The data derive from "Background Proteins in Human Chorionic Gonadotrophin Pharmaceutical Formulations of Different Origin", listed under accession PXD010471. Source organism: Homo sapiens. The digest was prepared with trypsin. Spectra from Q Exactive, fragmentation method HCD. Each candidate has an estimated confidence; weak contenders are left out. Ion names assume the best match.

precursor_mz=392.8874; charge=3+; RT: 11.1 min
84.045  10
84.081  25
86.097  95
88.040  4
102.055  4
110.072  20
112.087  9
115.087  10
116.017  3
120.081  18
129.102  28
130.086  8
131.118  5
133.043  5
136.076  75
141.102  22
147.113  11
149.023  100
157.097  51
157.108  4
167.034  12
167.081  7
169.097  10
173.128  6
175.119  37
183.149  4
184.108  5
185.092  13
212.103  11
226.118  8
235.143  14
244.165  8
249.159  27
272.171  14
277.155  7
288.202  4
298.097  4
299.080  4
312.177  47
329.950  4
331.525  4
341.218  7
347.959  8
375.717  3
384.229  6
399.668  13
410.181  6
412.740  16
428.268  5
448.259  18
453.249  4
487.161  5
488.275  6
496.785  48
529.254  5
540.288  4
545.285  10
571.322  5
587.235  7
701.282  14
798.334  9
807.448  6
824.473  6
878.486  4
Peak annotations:
* 86.097 = imm. L/I
* 157.097 = a2
* 496.785 = y9++
* 175.119 = y1
* 448.259 = y8++
* 412.740 = y7++
* 272.171 = y2
* 185.092 = b2
* 84.045 = imm. E-H2O
* 112.087 = imm. R-NH3
* 226.118 = internal-PAG
* 167.081 = b2-H2O
* 807.448 = y7-NH3
* 488.275 = y9-NH3++
* 384.229 = y6++
* 824.473 = y7
* 428.268 = y3
* 453.249 = b9++
* 540.288 = y4-NH3
* 157.108 = y1-H2O
* 878.486 = y8-NH3
* 331.525 = y9+++
* 102.055 = imm. E
* 375.717 = y6-NH3++
Possible peptides:
1) SPPAGPLERPR, probability 0.99
Modified residues: none; Formula: C51H85N17O15; Error: -0.6 ppm; Matched intensity: 39%; Bond coverage: 7 of 10; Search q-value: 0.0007; Protein's organism: Homo sapiens; Cleavage: one end was not made by the enzyme